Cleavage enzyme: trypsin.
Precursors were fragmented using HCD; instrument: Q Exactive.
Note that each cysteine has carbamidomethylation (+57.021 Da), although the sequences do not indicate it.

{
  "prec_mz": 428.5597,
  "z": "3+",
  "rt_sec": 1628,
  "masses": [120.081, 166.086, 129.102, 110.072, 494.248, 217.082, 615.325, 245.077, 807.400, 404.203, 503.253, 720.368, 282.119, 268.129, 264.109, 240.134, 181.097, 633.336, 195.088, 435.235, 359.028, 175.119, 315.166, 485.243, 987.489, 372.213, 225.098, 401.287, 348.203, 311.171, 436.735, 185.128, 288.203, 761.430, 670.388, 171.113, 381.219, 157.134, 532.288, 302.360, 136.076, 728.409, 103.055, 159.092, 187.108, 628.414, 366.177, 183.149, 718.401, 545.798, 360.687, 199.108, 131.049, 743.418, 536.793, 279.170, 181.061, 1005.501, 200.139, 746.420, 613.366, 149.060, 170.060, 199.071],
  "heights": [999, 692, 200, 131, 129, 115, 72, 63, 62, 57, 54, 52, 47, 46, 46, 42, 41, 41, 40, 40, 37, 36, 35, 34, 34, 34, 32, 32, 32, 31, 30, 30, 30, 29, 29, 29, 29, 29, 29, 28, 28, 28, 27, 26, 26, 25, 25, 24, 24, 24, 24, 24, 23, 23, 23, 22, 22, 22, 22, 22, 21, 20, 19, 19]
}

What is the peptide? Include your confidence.
DEKPIHSPTLF 0.98

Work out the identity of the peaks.
- 110.072: imm H
- 120.081: imm F
- 166.086: y1
- 171.113: int(PT-CO)
- 181.097: int(PT-H2O)
- 199.108: int(PT)
- 217.082: a2
- 225.098: int(HS)
- 245.077: b2
- 279.170: y2
- 348.203: int(PIH)
- 360.687: b6^2
- 404.203: b7^2
- 435.235: int(PIHS)
- 494.248: b9-H2O^2
- 503.253: b9^2
- 532.288: int(PIHSP)
- 633.336: int(PIHSPT)
- 720.368: b6
- 807.400: b7
- 987.489: b9-H2O
- 1005.501: b9

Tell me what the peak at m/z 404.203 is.
Peak at m/z 404.203, assigned b7^2: the first 7 residues (DEKPIHS), charge 2+.